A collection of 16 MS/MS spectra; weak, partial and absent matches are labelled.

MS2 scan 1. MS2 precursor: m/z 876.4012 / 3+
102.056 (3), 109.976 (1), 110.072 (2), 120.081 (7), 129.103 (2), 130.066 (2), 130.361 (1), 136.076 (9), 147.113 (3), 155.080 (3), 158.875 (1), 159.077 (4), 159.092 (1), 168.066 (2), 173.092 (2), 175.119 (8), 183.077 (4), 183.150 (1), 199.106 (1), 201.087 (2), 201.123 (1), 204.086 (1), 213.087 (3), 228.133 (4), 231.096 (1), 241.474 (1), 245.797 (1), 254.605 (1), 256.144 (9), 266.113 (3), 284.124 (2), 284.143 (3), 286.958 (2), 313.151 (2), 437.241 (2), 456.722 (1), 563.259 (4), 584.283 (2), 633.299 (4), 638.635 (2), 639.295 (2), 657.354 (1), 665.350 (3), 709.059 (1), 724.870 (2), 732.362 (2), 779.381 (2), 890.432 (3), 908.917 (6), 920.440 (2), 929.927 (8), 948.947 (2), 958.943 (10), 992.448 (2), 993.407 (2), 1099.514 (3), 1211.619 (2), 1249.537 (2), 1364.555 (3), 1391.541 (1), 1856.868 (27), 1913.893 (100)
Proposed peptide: EATEPWPPELLDAADK[+57.0215]EDQMER [very low]
Fragment ions: 102.06 a1, 159.09 Imm-W, 173.09 a2, 175.12 y1, 183.08 b2-H2O, 201.09 b2, 213.09 int(TE-H2O), 231.10 int(TE), 284.12 b3-H2O, 437.24 int(PPEL), 563.26 y4, 665.35 int(PPELLD), 908.92 y15^2+, 948.95 y16-NH3^2+, 992.45 y7, 1249.54 y10, 1364.56 y11, 1913.89 y16

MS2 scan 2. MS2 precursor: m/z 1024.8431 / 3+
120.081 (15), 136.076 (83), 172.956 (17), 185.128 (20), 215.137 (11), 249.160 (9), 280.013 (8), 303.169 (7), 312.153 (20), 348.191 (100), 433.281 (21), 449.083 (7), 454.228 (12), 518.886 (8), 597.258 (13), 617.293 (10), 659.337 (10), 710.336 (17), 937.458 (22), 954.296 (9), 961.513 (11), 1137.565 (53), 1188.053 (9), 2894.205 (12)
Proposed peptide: IAYIPDVAAYVSN[+0.9840]GGGADTVISNLLM[+15.9949]ESSK [low] or IAYIPDVAAYVSNGGGADTVISNLLM[+15.9949]ESSK with an M+1 precursor [very low]
Fragment ions (best match): 136.08 Imm-Y, 185.13 b2, 303.17 y3-H2O, 312.15 int(PDV), 348.19 b3, 454.23 int(PDVAA), 597.26 y5, 617.29 int(PDVAAY), 710.34 y6, 937.46 y8, 1137.57 y10

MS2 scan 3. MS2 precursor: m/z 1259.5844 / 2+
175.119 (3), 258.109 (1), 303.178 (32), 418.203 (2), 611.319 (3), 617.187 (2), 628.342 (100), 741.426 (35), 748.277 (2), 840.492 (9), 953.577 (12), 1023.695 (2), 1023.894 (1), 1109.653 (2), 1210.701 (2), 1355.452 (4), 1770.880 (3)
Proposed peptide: GAEM[+15.9949]DDLGGESDDTGVLVIPLDQR [high]
Protein's organism: Trypanosoma brucei
Peptide ends: one end was not made by the enzyme
Fragment ions: 175.12 y1, 258.11 b3, 303.18 y2, 418.20 y3, 611.32 y5-NH3, 617.19 b6-H2O, 628.34 y5, 741.43 y6, 748.28 b7, 840.49 y7, 953.58 y8, 1109.65 y10, 1210.70 y11, 1770.88 y17

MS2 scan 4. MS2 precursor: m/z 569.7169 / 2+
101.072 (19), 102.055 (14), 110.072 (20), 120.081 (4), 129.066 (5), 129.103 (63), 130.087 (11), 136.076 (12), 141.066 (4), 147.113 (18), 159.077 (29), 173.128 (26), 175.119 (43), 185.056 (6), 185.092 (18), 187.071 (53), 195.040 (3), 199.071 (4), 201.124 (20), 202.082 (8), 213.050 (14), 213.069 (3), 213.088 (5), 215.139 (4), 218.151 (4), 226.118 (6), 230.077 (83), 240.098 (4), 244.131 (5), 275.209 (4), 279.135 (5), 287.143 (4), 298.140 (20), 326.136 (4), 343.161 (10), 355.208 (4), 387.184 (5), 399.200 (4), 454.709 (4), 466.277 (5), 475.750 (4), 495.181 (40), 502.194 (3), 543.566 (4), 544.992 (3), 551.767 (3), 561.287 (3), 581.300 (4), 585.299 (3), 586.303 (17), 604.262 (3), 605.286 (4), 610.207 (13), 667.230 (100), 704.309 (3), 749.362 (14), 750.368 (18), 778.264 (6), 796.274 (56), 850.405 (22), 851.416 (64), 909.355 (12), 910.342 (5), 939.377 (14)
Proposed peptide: DNLEGN[+0.9840]C[+57.0215]C[+57.0215]R [very high]
Protein's organism: Trypanosoma brucei
Fragment ions: 102.06 Imm-E, 175.12 y1, 202.08 a2, 213.05 b2-NH3, 230.08 b2, 326.14 b3-NH3, 343.16 b3, 495.18 y3, 610.21 y4, 667.23 y5, 778.26 y6-H2O, 796.27 y6, 909.36 y7

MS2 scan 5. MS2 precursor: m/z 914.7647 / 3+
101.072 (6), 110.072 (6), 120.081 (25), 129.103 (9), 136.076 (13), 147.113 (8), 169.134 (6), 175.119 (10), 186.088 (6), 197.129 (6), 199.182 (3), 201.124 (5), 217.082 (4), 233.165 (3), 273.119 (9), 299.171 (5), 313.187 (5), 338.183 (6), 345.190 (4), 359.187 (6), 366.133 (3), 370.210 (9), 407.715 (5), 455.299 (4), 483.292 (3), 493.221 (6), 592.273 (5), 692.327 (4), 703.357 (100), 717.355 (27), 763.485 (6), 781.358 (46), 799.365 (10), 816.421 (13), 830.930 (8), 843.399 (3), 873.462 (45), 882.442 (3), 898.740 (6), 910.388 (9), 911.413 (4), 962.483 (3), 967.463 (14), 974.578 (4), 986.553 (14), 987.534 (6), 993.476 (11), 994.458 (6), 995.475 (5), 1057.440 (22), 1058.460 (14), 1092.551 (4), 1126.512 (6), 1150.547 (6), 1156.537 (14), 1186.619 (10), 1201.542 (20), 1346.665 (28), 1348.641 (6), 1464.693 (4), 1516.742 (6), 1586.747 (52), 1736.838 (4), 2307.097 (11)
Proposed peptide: AYH[+57.0215]EQLSVSEISNAVFEPASM[+15.9949]MTK [very low]
Fragment ions: 101.07 Imm-Q, 110.07 Imm-H, 120.08 Imm-F, 129.10 y1-H2O, 136.08 Imm-Y, 147.11 y1, 273.12 int(SNA), 592.27 b10-H2O^2+, 692.33 b12-H2O^2+, 717.36 y7-CH4SO, 781.36 y7, 799.37 b6, 843.40 b15^2+, 910.39 y8, 967.46 b8-H2O, 1156.54 y10, 1201.54 b10, 1586.75 b14

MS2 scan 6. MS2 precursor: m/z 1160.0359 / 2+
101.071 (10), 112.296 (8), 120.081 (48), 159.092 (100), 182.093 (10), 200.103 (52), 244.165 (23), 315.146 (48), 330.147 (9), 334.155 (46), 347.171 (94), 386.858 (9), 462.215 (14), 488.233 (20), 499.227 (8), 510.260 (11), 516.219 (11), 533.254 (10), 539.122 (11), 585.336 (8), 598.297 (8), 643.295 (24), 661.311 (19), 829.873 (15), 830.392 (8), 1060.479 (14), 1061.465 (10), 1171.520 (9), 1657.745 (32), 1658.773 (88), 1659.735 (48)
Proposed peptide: QAFWQPLC[+57.0215]QVSEELDDQ[+0.9840]PK [moderate] or QAFWQPLC[+57.0215]Q[+0.9840]VSEELDDQPK [very low]
Protein's organism: Trypanosoma brucei
Fragment ions (best match): 101.07 a1, 120.08 Imm-F, 159.09 Imm-W, 182.09 b2-H2O, 200.10 b2, 244.17 y2, 315.15 int(WQ), 330.15 b3-NH3, 334.16 int(FW), 347.17 b3, 462.22 int(FWQ), 488.23 y4, 516.22 b4-NH3, 533.25 b4, 643.30 b5-H2O, 661.31 b5, 829.87 y14^2+, 1060.48 y17^2+, 1061.47 y9, 1658.77 y14

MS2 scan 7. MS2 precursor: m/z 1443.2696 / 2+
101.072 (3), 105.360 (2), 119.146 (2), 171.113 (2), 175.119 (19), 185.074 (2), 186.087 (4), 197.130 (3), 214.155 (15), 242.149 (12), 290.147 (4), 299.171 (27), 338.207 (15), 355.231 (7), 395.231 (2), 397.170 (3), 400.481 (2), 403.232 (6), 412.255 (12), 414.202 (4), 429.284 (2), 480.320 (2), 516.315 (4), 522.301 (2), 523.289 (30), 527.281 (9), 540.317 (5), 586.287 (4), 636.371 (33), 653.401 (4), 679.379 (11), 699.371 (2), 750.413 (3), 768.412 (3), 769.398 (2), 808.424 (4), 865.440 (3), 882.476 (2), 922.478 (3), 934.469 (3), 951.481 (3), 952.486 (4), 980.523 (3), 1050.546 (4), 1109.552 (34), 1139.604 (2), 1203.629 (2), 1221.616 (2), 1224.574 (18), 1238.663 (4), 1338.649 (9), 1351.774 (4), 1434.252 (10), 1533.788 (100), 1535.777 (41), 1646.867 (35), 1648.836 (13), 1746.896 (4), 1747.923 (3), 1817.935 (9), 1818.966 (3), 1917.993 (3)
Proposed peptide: QILGQLDGGSVAVLPVIDSTNQYLLDR with an M+1 precursor [high]
Protein's organism: Escherichia coli
Fragment ions: 101.07 a1, 171.11 int(LG), 175.12 y1, 186.09 int(GQ), 197.13 int(PV), 214.16 a2, 242.15 b2, 290.15 y2, 299.17 int(LGQ), 338.21 b3-NH3, 355.23 b3, 395.23 b4-NH3, 403.23 y3, 412.26 b4, 516.32 y4, 522.30 b5-H2O, 523.29 b5-NH3, 540.32 b5, 636.37 b6-NH3, 653.40 b6, 679.38 y5, 750.41 b7-H2O, 768.41 b7, 808.42 b8-NH3, 865.44 b9-NH3, 882.48 b9, 951.48 b10-H2O, 952.49 b10-NH3, 1050.55 b11-H2O, 1109.55 y9, 1139.60 b12, 1224.57 y10, 1238.66 b13, 1351.77 b14, 1434.25 parent-NH3^2+, 1533.79 y13, 1646.87 y14

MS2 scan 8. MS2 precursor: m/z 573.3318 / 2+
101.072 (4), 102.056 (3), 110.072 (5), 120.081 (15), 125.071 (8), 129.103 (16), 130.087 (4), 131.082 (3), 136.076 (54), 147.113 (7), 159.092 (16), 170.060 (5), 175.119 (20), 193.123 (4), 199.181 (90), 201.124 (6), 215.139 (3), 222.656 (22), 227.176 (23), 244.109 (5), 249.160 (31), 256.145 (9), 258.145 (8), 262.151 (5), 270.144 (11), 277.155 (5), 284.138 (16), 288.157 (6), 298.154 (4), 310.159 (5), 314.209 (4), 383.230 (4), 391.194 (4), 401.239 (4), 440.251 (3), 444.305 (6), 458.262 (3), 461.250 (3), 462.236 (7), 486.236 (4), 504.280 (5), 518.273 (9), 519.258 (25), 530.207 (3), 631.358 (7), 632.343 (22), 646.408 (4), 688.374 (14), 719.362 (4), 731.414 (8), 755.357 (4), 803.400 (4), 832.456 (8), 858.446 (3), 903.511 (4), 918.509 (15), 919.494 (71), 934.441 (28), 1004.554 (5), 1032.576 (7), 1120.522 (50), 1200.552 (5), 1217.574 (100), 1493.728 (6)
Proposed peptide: IISTVIGWQ[+0.9840]K [very high]
Protein's organism: Trypanosoma brucei
Fragment ions: 129.10 y1-H2O, 130.09 y1-NH3, 147.11 y1, 159.09 Imm-W, 199.18 a2, 227.18 b2, 258.15 y2-H2O, 270.14 int(STV-H2O), 288.16 int(STV), 314.21 b3, 401.24 int(ISTV), 462.24 y3, 486.24 int(IGWQ[+0.9840]), 519.26 y4, 632.34 y5, 731.41 y6, 832.46 y7, 919.49 y8, 1032.58 y9

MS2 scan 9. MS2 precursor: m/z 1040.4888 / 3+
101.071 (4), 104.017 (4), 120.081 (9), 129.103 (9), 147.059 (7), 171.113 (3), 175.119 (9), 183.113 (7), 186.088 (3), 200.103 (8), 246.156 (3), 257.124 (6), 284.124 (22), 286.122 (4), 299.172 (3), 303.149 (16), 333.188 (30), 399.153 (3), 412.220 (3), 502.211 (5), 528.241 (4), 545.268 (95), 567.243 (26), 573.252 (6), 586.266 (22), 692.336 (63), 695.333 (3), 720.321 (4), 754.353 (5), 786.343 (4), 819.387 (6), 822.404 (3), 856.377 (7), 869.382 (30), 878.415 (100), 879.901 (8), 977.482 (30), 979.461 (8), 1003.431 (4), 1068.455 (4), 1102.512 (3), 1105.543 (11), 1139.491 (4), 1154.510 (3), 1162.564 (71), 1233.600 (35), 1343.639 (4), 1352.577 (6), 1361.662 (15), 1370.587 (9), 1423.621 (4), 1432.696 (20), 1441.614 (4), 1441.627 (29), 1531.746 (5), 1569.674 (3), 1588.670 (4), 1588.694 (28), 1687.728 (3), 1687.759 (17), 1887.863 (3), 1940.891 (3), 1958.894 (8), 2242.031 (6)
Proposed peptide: C[+57.0215]K[+14.0157]PADPADPTSSEAFVAQAGQVWFPDSAR [high]
Protein's organism: Trypanosoma brucei
Fragment ions: 101.07 Imm-Q, 120.08 Imm-F, 171.11 int(VA), 175.12 y1, 186.09 int(GQ), 200.10 int(AQ), 246.16 y2, 257.12 int(QAG), 284.12 int(PAD), 286.12 b2-NH3, 299.17 int(VAQ), 303.15 b2, 333.19 y3, 399.15 int(DPAD), 502.21 int(PTSSE), 528.24 y5-NH3, 545.27 y5, 567.24 int(PADPAD), 573.25 int(PTSSEA), 586.27 b5, 692.34 y6, 754.35 b7, 786.34 b15-NH3^2+, 869.38 b8, 878.42 y7, 879.90 b17^2+, 977.48 y8, 1105.54 y9, 1154.51 b11, 1162.56 y10, 1233.60 y11, 1343.64 y12-H2O, 1352.58 b13-H2O, 1361.66 y12, 1370.59 b13, 1423.62 b14-H2O, 1432.70 y13, 1441.63 b14, 1588.69 b15, 1687.76 b16, 2242.03 b22

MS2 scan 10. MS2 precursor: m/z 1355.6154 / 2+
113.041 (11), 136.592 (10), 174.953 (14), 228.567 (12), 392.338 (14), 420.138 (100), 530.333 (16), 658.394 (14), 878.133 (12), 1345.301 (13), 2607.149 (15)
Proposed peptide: C[+57.0215]MQMLESGSYESIASDLM[+15.9949]QLIER with an M+3 precursor [very low] or C[+57.0215]MQM[+15.9949]LESGSYESIASDLMQLIER with an M+3 precursor [very low]
Fragment ions (best match): 420.14 b3, 530.33 y4, 658.39 y5

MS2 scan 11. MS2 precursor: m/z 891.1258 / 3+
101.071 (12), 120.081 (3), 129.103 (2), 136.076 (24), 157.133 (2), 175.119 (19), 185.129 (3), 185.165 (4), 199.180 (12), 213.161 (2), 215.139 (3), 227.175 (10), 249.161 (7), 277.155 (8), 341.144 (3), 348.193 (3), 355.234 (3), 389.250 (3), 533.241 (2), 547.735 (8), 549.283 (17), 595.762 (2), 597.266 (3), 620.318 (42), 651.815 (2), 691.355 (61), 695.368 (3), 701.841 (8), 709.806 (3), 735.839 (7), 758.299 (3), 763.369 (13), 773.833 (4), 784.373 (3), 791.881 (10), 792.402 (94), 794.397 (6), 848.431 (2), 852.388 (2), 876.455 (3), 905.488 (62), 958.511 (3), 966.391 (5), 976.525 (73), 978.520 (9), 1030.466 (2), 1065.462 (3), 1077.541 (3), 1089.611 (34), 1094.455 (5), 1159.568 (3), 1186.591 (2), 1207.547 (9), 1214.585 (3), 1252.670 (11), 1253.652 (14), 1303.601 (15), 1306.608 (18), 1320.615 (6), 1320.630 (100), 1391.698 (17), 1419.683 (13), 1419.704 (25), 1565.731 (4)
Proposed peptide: ILQSAQH[+57.0215]NQQDVYIALTAAC[+57.0215]TLR [moderate]
Fragment ions: 101.07 Imm-Q, 136.08 Imm-Y, 157.13 int(IA-CO), 175.12 y1, 185.13 int(IA), 199.18 a2, 215.14 int(LT), 227.18 b2, 249.16 int(YI-CO), 277.16 int(YI), 348.19 int(YIA), 355.23 b3, 389.25 y3, 549.28 y4, 620.32 y5, 651.82 b11-H2O^2+, 691.36 y6, 701.84 b12-NH3^2+, 791.88 b13^2+, 792.40 y7, 848.43 b14^2+, 905.49 y8, 958.51 y9-H2O, 976.53 y9, 1077.54 b9, 1089.61 y10, 1214.59 y21-NH3^2+, 1252.67 y11, 1303.60 b11-NH3, 1320.63 b11, 1391.70 a12, 1419.70 b12, 1565.73 b13-NH3

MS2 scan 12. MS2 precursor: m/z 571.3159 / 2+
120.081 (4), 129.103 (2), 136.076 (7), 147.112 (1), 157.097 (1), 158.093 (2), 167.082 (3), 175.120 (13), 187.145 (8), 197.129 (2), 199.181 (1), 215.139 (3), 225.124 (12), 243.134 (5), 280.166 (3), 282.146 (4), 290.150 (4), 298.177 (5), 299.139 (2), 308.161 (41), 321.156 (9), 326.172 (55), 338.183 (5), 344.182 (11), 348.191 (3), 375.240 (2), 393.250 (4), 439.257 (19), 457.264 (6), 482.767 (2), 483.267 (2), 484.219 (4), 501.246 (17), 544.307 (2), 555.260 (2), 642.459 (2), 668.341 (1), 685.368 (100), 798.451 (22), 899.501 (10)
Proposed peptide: [+27.9949]-LTTILAYYR [high]
Protein's organism: Trypanosoma brucei
Fragment ions: 136.08 Imm-Y, 158.09 y1-NH3, 175.12 y1, 215.14 a2, 225.12 b2-H2O, 243.13 b2, 321.16 y2-NH3, 326.17 b3-H2O, 338.18 y2, 344.18 b3, 348.19 int(LAY), 439.26 b4-H2O, 457.26 b4, 484.22 y3-NH3, 501.25 y3, 555.26 y4-NH3, 668.34 y5-NH3, 685.37 y5, 798.45 y6, 899.50 y7

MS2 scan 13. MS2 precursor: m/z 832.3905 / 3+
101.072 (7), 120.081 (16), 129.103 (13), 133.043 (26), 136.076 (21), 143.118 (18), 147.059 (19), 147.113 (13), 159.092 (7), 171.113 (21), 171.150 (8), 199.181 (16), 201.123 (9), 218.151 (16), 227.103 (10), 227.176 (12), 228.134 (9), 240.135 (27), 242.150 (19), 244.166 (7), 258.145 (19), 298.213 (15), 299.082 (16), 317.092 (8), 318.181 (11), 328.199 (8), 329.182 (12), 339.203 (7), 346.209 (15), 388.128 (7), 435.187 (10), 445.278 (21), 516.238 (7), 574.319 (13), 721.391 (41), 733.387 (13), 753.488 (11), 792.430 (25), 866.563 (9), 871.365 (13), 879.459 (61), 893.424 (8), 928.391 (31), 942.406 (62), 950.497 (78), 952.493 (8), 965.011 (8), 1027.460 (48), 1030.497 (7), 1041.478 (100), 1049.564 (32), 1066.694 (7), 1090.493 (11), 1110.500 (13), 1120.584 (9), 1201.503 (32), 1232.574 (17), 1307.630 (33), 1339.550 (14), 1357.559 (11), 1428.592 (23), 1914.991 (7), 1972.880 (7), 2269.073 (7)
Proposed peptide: IPMC[+71.0371]PEEAVC[+57.0215]SSAVASAFEVQAK [moderate]
Fragment ions: 101.07 Imm-Q, 120.08 Imm-F, 129.10 y1-H2O, 133.04 Imm-C(cam), 143.12 int(AV-CO), 147.11 y1, 171.11 int(AV), 201.12 y2-NH3, 218.15 y2, 227.10 int(PE), 228.13 int(VQ), 240.14 int(SAV-H2O), 242.15 int(AVA), 258.15 int(SAV), 328.20 y3-H2O, 329.18 y3-NH3, 346.21 y3, 435.19 int(SAFE), 445.28 y4, 516.24 b4, 574.32 y5, 721.39 y6, 792.43 y7, 871.37 b7, 879.46 y8, 942.41 b8, 950.50 y9, 1041.48 b9, 1049.56 y10, 1201.50 b10, 1357.56 b12-H2O, 1428.59 b13-H2O

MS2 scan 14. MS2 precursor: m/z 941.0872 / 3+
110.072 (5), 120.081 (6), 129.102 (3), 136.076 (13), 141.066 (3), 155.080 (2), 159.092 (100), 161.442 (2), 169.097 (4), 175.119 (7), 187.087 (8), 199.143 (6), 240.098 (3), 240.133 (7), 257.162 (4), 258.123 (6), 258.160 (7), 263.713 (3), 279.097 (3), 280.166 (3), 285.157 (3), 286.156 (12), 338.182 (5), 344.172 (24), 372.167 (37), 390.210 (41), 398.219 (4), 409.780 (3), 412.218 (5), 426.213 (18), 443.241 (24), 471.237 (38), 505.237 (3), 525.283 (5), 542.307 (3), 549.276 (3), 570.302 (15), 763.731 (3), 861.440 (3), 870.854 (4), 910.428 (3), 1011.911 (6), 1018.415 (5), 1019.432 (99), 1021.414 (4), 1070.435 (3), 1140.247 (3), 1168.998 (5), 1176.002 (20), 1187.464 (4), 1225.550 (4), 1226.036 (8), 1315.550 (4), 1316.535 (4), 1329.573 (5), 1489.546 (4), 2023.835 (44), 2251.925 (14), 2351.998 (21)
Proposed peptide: GGAWVVVDPSINHC[+71.0371]GAVEMYC[+57.0215]DGSAR [very low]
Fragment ions: 110.07 Imm-H, 136.08 Imm-Y, 159.09 Imm-W, 175.12 y1, 199.14 int(VV), 258.12 int(AW), 258.16 int(WV-CO), 286.16 int(WV), 344.17 a4, 372.17 b4, 390.21 y4, 412.22 int(PSIN), 443.24 a5, 471.24 b5, 505.24 y5, 542.31 a6, 549.28 int(PSINH), 570.30 b6, 870.85 y15^2+, 1019.43 y18^2+, 1176.00 y21^2+, 1187.46 y10, 1225.55 y22^2+, 1315.55 y12, 2251.93 y20

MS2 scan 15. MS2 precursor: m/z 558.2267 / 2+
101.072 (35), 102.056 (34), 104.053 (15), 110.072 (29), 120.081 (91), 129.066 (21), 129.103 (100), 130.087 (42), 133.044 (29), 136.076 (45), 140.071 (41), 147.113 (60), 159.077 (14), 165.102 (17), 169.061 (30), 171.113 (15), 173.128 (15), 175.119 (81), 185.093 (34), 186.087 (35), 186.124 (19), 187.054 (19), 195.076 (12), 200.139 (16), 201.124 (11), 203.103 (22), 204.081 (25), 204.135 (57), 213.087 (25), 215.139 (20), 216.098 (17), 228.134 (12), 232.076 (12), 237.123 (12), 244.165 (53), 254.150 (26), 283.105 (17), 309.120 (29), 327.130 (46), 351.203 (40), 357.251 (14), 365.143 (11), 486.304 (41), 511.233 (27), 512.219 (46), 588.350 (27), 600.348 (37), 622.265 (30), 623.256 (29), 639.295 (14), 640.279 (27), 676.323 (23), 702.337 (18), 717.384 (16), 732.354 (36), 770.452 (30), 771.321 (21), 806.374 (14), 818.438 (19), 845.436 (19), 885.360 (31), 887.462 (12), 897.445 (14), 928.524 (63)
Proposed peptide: ETNMQ[+0.9840]C[+57.0215]FGK [very high]
Protein's organism: Trypanosoma brucei
Fragment ions: 102.06 a1, 104.05 Imm-M, 120.08 Imm-F, 129.10 y1-H2O, 130.09 y1-NH3, 133.04 Imm-C(cam), 147.11 y1, 186.12 y2-H2O, 203.10 a2, 204.14 y2, 213.09 b2-H2O, 327.13 b3-H2O, 351.20 y3, 511.23 y4, 623.26 y5-NH3, 640.28 y5, 771.32 y6, 885.36 y7

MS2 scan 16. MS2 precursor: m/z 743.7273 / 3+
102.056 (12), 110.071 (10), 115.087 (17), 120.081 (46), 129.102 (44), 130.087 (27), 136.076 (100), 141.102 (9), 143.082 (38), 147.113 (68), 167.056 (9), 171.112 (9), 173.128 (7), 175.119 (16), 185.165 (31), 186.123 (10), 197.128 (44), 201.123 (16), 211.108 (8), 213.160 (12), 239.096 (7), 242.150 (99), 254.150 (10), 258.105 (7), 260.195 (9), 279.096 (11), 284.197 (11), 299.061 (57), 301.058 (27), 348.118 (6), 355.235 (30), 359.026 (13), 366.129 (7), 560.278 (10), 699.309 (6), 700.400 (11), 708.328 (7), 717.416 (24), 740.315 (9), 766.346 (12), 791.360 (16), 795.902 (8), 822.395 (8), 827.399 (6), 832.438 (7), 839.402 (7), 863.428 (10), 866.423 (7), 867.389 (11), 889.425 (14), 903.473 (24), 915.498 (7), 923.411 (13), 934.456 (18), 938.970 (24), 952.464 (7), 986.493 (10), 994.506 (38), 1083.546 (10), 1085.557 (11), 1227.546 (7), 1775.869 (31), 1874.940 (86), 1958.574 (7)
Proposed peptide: AAVIVANHYAMK[+57.0215]ADSGLEALK [very low] or AAVIVANH[+57.0215]YAMKADSGLEALK [very low] or AAVIVANHYAM[+57.0215]KADSGLEALK [very low]
Fragment ions (best match): 102.06 Imm-E, 110.07 Imm-H, 115.09 a2, 129.10 y1-H2O, 130.09 y1-NH3, 136.08 Imm-Y, 143.08 b2, 147.11 y1, 171.11 int(AV), 185.17 int(VI-CO), 213.16 int(VI), 242.15 b3, 260.20 y2, 284.20 int(AVI), 355.24 b4, 700.40 y7-NH3, 717.42 y7, 795.90 y14^2+, 832.44 y8, 903.47 y9, 994.51 y18^2+, 1775.87 y16, 1874.94 y17

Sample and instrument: The sample was sourced from Trypanosoma brucei. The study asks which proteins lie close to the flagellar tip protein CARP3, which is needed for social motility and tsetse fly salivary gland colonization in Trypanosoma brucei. The proteins underwent trypsin digestion. Note that the instrument was Q Exactive. Charge deconvolution was applied to those fragments whose charge was readable.